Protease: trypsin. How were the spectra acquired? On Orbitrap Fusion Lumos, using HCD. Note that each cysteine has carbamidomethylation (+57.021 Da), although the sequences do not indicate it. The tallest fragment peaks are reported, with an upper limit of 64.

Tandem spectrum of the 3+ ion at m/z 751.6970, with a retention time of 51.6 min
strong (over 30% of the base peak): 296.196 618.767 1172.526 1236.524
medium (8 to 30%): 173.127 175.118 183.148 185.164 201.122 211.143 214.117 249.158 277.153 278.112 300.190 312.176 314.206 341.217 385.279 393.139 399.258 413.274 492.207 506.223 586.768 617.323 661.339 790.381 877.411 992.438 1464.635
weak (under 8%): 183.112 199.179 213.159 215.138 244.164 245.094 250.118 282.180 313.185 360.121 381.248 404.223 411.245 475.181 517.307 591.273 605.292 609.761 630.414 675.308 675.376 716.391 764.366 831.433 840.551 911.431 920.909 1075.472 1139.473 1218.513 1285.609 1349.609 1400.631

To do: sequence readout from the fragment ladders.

Taking the precursor at m/z 751.6970 with its charge of 3+, we get a neutral mass of 2252.069 Da.

y series from the C-terminal end, starting value H2O + H+ (19.018):
y1 175.118: +156.100 = R
y2 312.176: +137.058 = H
y3 411.245: +99.069 = V
y5 661.339: +250.094 = a gap consistent with S + Y
y6 790.381: +129.042 = E
y7 877.411: +87.030 = S
y8 992.438: +115.027 = D
y9 1139.473: +147.035 = M(+15.99)
y10 1236.524: +97.051 = P
y11 1349.609: +113.085 = L/I
y12 1464.635: +115.026 = D
Interval from the last y ion to the full peptide (MH+): 788.44 = residues left unassigned

b series, reading in from the N-terminus, initial value a proton (1.007):
b2 201.122: +200.115 = a gap consistent with L/I + S, or T + V
b3 314.206: +113.084 = L/I
b4 413.274: +99.068 = V

The complement of y 1464.635 lies 376.17 from b 413.274: residues left unassigned

That gives [gap 200.115]LV[gap 376.17]DLPM(ox)DSE[gap 250.094]VHR; these steps do not settle the rest. Mass does not tell L from I, so L stands for either.

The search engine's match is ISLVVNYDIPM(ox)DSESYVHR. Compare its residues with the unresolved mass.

200.115 = IS (calculated 200.116)
376.17 = VNY (calculated 376.175)
250.094 = SY (calculated 250.095)
Calculated mass 2252.078 Da; observed 2252.069 Da.

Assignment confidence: secure, 99%
What each peak is: 173.127 = a2 | 175.118 = y1 | 183.112 = b2-H2O | 183.148 = internal IP-CO | 185.164 = internal LV-CO | 201.122 = b2 | 211.143 = internal IP | 213.159 = internal LV | 214.117 = internal VN | 245.094 = internal PM(ox) | 250.118 = internal NY-CO | 278.112 = internal NY | 282.180 = internal SLV-H2O | 296.196 = b3-H2O | 300.190 = internal SLV | 312.176 = y2 | 313.185 = internal VVN | 314.206 = b3 | 360.121 = internal PM(ox)D | 385.279 = a4 | 393.139 = internal NYD | 399.258 = internal SLVV | 411.245 = y3 | 413.274 = b4 | 492.207 = internal VNYD | 506.223 = internal NYDI | 586.768 = y10-CH4SO²⁺ | 609.761 = y10-H2O²⁺ | 618.767 = y10²⁺ | 661.339 = y5 | 675.308 = y11²⁺ | 790.381 = y6 | 877.411 = y7 | 920.909 = y15²⁺ | 992.438 = y8 | 1075.472 = y9-CH4SO | 1139.473 = y9 | 1172.526 = y10-CH4SO | 1218.513 = y10-H2O | 1236.524 = y10 | 1285.609 = y11-CH4SO | 1349.609 = y11 | 1400.631 = y12-CH4SO | 1464.635 = y12